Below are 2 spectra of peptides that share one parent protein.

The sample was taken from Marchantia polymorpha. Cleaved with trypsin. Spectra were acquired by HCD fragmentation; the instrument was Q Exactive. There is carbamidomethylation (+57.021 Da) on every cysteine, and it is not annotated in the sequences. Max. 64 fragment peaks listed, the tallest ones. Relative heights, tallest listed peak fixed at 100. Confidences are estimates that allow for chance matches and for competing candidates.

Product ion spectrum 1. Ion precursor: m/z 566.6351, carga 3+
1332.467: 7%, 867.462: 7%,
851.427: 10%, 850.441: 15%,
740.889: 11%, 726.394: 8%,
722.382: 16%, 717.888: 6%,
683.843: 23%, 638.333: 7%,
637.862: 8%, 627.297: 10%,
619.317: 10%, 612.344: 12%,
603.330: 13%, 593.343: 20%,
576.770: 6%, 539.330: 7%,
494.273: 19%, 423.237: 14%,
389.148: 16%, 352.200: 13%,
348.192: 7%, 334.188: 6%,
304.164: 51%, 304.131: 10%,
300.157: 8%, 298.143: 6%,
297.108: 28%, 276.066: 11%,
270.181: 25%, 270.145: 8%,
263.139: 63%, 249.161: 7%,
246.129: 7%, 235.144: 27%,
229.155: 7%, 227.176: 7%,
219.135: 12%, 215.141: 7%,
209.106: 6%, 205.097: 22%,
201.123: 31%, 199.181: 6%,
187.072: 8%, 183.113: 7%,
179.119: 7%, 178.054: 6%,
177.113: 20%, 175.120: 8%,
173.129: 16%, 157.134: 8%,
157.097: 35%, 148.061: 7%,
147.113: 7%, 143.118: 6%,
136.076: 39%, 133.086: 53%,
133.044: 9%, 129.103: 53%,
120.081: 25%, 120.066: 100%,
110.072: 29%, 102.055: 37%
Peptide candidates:
  LTHAAVEQKLDCLVT (0.99)
Peak labels: 102.055 [y1-H2O] | 110.072 [H immonium] | 120.066 [y1] | 133.044 [C(cam) immonium] | 201.123 [y2-H2O] | 215.141 [b2] | 219.135 [y2] | 300.157 [internal-AVE] | 334.188 [b3-H2O] | 352.200 [b3] | 389.148 [internal-LDC] | 423.237 [b4] | 494.273 [b5] | 593.343 [b6] | 638.333 [y11^2+] | 683.843 [b12^2+] | 722.382 [b7] | 850.441 [b8]

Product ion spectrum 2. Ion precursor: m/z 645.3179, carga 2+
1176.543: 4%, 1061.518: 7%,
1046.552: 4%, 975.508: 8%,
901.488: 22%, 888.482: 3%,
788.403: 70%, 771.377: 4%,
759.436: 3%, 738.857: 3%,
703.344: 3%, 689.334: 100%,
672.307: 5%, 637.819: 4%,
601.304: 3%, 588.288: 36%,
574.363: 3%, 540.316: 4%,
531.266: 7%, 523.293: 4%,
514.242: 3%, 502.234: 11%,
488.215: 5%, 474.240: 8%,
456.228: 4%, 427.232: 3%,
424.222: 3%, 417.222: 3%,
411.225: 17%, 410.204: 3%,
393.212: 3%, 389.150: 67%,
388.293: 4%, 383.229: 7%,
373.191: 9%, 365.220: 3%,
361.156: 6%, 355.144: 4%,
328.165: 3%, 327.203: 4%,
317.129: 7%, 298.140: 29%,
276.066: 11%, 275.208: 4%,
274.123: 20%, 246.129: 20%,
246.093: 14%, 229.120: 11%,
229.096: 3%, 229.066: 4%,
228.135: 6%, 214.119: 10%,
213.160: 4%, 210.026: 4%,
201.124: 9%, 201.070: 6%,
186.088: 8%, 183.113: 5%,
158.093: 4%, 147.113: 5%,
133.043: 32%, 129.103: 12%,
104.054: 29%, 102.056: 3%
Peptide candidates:
  LDCLVTGNRGQG (0.99)
Peak labels: 133.043 [C(cam) immonium] | 186.088 [y2-H2O] | 201.124 [a2] | 213.160 [internal-LV] | 229.120 [b2] | 246.129 [internal-CL-CO] | 274.123 [internal-CL] | 276.066 [internal-DC] | 361.156 [a3] | 373.191 [internal-CLV] | 389.150 [b3] | 417.222 [y4] | 474.240 [a4] | 502.234 [b4] | 514.242 [y5-NH3] | 531.266 [y5] | 588.288 [y6] | 601.304 [b5] | 672.307 [y7-NH3] | 689.334 [y7] | 771.377 [y8-NH3] | 788.403 [y8] | 901.488 [y9] | 1061.518 [y10] | 1176.543 [y11]

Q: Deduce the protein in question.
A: UspA domain-containing protein (AXG93_3817s1360, A0A176W1T9).

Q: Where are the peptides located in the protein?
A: LTHAAVEQKLDCLVT (261-275), LDCLVTGNRGQG (270-281).

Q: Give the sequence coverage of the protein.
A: Residue count: 21 covered of 313 total (7%).